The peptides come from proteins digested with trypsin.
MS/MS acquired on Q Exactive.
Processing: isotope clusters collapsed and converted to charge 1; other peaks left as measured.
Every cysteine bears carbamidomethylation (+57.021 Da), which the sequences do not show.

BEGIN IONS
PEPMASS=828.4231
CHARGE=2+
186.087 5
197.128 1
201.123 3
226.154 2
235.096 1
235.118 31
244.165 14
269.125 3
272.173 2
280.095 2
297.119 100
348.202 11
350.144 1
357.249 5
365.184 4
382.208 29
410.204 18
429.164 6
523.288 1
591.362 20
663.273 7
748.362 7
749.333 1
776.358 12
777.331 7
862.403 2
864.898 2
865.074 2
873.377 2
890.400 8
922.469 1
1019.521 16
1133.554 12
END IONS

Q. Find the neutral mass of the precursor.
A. The value is 1654.832 Da, the product of (m/z − 1.00728) and 2.

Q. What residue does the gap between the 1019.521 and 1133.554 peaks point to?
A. gap=114.033; residue=asparagine (N); residue mass=114.043

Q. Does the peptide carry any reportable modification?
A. Yes, this peptide carries cyclisation to pyroglutamate on the N-terminus.

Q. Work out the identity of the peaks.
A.
- 244.165: y2+ +PK
- 357.249: y3+ +L
- 591.362: y5+ +PH
- 922.469: y8+ +SED
- 1019.521: y9+ +P
- 1133.554: y10+ +N
- 297.119: b3+ +(pyro)-QGQ
- 410.204: b4+ +I
- 523.288: b5+ +I
- 226.154: y2-H2O+
- 280.095: b3-NH3+
- 269.125: a3+
- 382.208: a4+
- 186.087: GQ internal
- 235.118: PH internal
- 348.202: PHL internal
- 350.144: DPH internal
- 429.164: PSED internal
- 663.273: PSEDPH internal

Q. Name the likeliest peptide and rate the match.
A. (pyro)-QGQIINPSEDPHLPK
Estimated probability: 99%